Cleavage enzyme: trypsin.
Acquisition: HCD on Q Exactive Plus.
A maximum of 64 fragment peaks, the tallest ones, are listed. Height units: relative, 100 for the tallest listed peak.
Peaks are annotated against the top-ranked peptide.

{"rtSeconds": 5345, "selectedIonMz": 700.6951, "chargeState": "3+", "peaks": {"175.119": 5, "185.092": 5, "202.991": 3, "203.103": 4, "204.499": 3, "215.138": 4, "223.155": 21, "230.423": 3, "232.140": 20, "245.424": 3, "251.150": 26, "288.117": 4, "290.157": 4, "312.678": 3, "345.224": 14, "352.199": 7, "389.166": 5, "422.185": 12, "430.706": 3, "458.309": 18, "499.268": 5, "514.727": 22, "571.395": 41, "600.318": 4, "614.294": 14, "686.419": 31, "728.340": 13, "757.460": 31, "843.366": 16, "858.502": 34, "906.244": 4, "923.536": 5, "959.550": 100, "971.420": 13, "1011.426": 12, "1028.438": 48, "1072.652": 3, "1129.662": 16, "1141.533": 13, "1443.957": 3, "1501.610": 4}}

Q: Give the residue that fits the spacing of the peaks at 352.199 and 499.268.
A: With a residue mass of 147.068, phenylalanine (F) matches the gap of 147.069.

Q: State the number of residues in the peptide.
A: Its length is 19 residues.

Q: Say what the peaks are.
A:
175.119	y1
232.140	y2
345.224	y3
458.309	y4
571.395	y5
686.419	y6
757.460	y7
858.502	y8
959.550	y9
1072.652	y10
1129.662	y11
251.150	b2
352.199	b3
499.268	b4
614.294	b5
728.340	b6
843.366	b7
422.185	b7²⁺
971.420	b8
1028.438	b9
514.727	b9²⁺
1141.533	b10
1011.426	b9-NH3
223.155	a2
185.092	int. TT-H2O
203.103	int. TT
215.138	int. IT
288.117	int. TAD
389.166	int. TTAD

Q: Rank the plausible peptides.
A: HITFDNDQGITTADLLIGR - firm

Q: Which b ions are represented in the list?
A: b2, b3, b4, b5, b6, b7, b8, b9 and b10.

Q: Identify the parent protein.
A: Uncharacterized protein YwrF (ywrF, O05220, Bacillus subtilis), residues 140 to 158.

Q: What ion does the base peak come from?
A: m/z 959.550, ion y9, the last 9 residues (TTADLLIGR), charge 1+.

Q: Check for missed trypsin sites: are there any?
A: The peptide contains none.